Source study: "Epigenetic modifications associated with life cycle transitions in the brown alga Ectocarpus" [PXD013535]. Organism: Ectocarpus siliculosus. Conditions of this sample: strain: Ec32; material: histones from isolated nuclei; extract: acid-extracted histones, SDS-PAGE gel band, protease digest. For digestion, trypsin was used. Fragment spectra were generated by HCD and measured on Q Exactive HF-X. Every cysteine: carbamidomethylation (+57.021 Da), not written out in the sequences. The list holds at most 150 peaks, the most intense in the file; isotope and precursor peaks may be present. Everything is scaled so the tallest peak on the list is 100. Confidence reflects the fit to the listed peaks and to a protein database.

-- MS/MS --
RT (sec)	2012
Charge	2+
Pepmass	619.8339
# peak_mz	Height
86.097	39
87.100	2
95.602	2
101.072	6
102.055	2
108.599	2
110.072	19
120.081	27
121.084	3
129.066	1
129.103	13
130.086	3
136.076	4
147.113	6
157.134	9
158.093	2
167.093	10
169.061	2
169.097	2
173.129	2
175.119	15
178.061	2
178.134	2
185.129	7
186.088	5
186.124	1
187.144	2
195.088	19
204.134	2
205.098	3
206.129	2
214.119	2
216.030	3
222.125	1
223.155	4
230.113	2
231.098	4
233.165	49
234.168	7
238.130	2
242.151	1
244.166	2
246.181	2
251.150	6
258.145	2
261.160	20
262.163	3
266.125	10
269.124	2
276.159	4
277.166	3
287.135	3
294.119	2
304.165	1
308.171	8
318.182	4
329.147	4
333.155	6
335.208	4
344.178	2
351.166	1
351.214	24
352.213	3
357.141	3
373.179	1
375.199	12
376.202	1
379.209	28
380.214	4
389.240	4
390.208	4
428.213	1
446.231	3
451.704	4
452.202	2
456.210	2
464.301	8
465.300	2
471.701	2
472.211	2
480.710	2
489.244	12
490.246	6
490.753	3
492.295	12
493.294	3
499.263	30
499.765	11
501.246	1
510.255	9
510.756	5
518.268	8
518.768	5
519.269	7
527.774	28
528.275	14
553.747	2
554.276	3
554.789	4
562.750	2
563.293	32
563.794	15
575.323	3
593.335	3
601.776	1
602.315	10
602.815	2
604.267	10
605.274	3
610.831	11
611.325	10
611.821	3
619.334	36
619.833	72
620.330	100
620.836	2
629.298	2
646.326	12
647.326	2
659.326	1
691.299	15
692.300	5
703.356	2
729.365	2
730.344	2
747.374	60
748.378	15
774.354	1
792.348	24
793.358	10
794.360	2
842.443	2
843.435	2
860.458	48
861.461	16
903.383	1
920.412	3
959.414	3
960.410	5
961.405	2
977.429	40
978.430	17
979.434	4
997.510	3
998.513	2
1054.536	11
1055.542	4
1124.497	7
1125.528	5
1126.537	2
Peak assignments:
86.097,immonium L/I
87.100,immonium L/I isotope
101.072,immonium Q
110.072,immonium H
129.066,AG internal
157.134,a2
158.093,y1-NH3
167.093,GH-CO internal
175.119,y1
185.129,b2
195.088,GH internal
223.155,HL-CO internal
230.113,TQ internal
242.151,b3
251.150,HL internal
266.125,AGH internal
308.171,GHL internal
351.214,a4
373.179,y3-NH3
379.209,b4
380.214,b4 isotope
390.208,y3
464.301,a5
465.300,a5 isotope
492.295,b5
493.294,b5 isotope
499.263,y8++
499.765,y8++ isotope
501.246,y4-NH3
518.268,y4
527.774,y9++
528.275,y9++ isotope
563.293,y10++
563.794,y10++ isotope
593.335,b6
610.831,prec-H2O++
611.325,prec-NH3++
611.821,prec-NH3++ isotope
619.833,prec++
620.330,prec++ isotope
620.836,prec++ 2nd isotope
629.298,y5-NH3
646.326,y5
647.326,y5 isotope
729.365,y6-H2O
730.344,y6-NH3
747.374,y6
748.378,y6 isotope
842.443,y7-H2O
843.435,y7-NH3
860.458,y7
861.461,y7 isotope
997.510,y8
998.513,y8 isotope
1054.536,y9
1055.542,y9 isotope
Top candidate: IAGHLTQQNTR 99%
Modifications: none; Molecular formula: C51H87N19O17; Precursor mass error: +0.4 ppm